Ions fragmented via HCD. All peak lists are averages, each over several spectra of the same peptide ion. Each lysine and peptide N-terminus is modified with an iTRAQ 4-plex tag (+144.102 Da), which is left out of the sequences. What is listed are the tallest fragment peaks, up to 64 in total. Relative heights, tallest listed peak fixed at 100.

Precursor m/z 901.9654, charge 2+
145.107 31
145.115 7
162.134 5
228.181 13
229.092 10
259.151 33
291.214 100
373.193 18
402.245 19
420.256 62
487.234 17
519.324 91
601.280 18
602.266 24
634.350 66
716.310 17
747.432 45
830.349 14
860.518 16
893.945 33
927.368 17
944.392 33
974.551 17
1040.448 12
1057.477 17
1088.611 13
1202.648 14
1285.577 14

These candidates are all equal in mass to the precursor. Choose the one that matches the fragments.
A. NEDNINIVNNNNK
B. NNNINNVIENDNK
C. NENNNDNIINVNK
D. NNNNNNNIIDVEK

NNNNNNNIIDVEK (D).

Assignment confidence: 99%
Fragment annotation: intact tag at 145.11; int NN at 229.09; b1 at 259.15; y1 at 291.21; b2 at 373.19; y2-H2O at 402.25; y2 at 420.26; b3 at 487.23; y3 at 519.32; b4 at 601.28; y4 at 634.35; y5 at 747.43; y6 at 860.52; y7 at 974.55; y8 at 1088.61; y9 at 1202.65